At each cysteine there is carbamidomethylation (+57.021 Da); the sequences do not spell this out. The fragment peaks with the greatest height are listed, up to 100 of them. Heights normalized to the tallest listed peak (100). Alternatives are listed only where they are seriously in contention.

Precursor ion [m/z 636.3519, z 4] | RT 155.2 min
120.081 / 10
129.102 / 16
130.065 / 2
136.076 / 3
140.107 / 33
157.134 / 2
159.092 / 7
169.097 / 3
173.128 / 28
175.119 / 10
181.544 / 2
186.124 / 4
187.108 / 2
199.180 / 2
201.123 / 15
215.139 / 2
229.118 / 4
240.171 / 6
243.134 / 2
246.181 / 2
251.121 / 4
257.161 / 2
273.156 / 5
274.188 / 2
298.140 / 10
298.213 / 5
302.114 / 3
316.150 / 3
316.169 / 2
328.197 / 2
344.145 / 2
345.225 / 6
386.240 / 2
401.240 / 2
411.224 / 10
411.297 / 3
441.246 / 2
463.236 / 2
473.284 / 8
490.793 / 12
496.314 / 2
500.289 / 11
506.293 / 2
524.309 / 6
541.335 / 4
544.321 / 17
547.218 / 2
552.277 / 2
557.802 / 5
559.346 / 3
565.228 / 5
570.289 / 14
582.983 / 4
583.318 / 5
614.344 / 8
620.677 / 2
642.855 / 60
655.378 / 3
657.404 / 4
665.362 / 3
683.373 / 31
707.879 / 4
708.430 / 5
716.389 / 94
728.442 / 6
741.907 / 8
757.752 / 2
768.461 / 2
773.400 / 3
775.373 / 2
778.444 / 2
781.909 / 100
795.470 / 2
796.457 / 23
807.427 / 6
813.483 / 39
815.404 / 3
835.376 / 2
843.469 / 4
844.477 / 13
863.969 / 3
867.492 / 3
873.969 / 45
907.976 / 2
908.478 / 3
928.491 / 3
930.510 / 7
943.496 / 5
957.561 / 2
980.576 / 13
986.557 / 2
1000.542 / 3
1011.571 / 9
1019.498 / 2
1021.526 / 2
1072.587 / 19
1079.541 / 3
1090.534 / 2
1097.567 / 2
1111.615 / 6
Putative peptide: SGKPAELLK[+56.0262]MFGIDRDAIAQAVR [high, 90%]
Modified residues: propionylation on K9 | Chemical formula: C112H188N32O33S | Intensity explained: 70% | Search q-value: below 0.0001 | Measured neutral mass: 2541.378 Da | Order not fixed by the main ion series: S1-K3, P4-A5
Peak identities:
175.119  y1
274.188  y2
345.225  y3
473.284  y4
544.321  y5
657.404  y6
728.442  y7
843.469  y8
500.289  y9++
557.802  y10++
614.344  y11++
642.855  y12++
716.389  y13++
781.909  y14++
873.969  y15++
582.983  y15+++
930.510  y16++
620.677  y16+++
273.156  b3
441.246  b5
570.289  b6
683.373  b7
796.457  b8
980.576  b9
490.793  b9++
1111.615  b10
907.976  b16++
943.496  b17++
257.161  y2-NH3
328.197  y3-NH3
1097.567  y10-NH3
707.879  y13-NH3++
773.400  y14-NH3++
552.277  b6-H2O
665.362  b7-H2O
778.444  b8-H2O
655.378  a7
768.461  a8
169.097  int PA
186.124  int GK
201.123  int ID-CO
215.139  int EL-CO
229.118  int ID
243.134  int EL
298.140  int PAE
298.213  int LK[+56.0262]
316.169  int K[+56.0262]M
411.224  int PAEL
411.297  int LLK[+56.0262]
463.236  int K[+56.0262]MF
524.309  int PAELL
708.430  int PAELLK[+56.0262]
120.081  imm F
583.318  y15+++ M+1
908.478  b16++ M+1

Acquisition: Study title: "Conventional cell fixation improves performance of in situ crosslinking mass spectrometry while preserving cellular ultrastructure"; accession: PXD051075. The study's record names Escherichia coli and Homo sapiens. The sample: strain: A549; material: cells; treatment: no fixation; dose: 1 mM labeling reagent; time: 30 min labeling; medium: Ham's F-12K with 10% FBS. The digestion used trypsin. Note that the data were acquired on Orbitrap Eclipse with HCD fragmentation.